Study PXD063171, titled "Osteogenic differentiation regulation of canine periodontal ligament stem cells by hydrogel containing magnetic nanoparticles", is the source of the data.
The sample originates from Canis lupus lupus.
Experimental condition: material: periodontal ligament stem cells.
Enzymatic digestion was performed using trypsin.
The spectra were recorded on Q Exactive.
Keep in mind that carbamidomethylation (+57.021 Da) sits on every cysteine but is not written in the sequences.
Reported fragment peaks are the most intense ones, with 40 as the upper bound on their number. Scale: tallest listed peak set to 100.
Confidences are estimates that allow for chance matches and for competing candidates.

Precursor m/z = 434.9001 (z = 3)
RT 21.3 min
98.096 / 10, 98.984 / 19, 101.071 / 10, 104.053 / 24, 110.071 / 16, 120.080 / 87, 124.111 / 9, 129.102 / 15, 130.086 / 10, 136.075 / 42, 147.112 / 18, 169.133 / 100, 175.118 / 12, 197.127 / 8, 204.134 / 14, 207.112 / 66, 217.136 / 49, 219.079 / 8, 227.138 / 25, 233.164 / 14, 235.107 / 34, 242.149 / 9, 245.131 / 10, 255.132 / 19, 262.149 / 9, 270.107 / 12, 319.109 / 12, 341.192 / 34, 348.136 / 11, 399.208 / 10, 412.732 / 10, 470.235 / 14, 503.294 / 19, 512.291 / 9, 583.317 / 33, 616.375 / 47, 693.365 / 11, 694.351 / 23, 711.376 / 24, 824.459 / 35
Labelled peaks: 147.112 y1 | 204.134 y2 | 341.192 y3 | 470.235 y4 | 583.317 y5 | 711.376 y6 | 824.459 y7 | 412.732 y7²⁺ | 245.131 b2 | 129.102 y1-H2O | 130.086 y1-NH3 | 693.365 y6-H2O | 694.351 y6-NH3 | 217.136 a2 | 207.112 SF-CO internal | 219.079 MS internal | 235.107 SF internal | 242.149 LQ internal | 101.071 imm. Q | 104.053 imm. M | 110.071 imm. H | 120.080 imm. F
Sequences that fit:
1) LMSFLQLEHGK: very high, 99%
Theoretical neutral mass: 1301.6802 Da | Cleavages seen: 8 of 10 | Observed mass: 1301.678 Da | Order not fixed by the main ion series: L1-M2, S3-F4